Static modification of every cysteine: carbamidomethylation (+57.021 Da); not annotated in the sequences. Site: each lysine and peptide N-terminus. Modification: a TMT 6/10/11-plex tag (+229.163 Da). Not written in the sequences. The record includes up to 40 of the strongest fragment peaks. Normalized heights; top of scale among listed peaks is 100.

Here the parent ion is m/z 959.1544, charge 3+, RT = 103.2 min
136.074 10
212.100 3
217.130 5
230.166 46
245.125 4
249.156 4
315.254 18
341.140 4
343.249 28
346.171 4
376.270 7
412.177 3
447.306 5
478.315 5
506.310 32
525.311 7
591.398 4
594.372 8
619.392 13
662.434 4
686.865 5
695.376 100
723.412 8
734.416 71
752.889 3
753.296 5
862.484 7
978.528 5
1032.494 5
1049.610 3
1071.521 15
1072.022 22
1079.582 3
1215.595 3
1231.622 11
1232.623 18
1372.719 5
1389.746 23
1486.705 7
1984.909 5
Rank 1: IYIDPFTYEDPNEAVREFAK
Confidence: secure
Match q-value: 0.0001
Neutral mass: 2874.441 Da
Peak identities:
136.074 10 imm. Y
212.100 3 PN internal
217.130 5 PF-28 internal
230.166 46 tag ion
245.125 4 PF internal
249.156 4 ?
315.254 18 a1
341.140 4 PNE internal
343.249 28 b1
346.171 4 PFT internal
376.270 7 y1
412.177 3 FTY internal
447.306 5 y2
478.315 5 a2
506.310 32 b2
525.311 7 y7(2+)
591.398 4 a3
594.372 8 y3
619.392 13 b3
662.434 4 ?
686.865 5 y10-17(2+)
695.376 100 y10(2+)
723.412 8 y4
734.416 71 b4
752.889 3 y11(2+)
753.296 5 PFTYED internal
862.484 7 y5-17
978.528 5 b6
1032.494 5 ?
1049.610 3 y7
1071.521 15 y16(2+)
1072.022 22 y16(2+) iso1
1079.582 3 b7
1215.595 3 ?
1231.622 11 ?
1232.623 18 ?
1372.719 5 y10-17
1389.746 23 y10
1486.705 7 b10
1984.909 5 ?

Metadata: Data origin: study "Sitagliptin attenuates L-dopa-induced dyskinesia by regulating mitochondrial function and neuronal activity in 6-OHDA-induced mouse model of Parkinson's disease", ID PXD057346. The sample under study is from Mus musculus. Proteins were cut into peptides with trypsin. Fragmentation was carried out by HCD, with Orbitrap Exploris 240 as the instrument.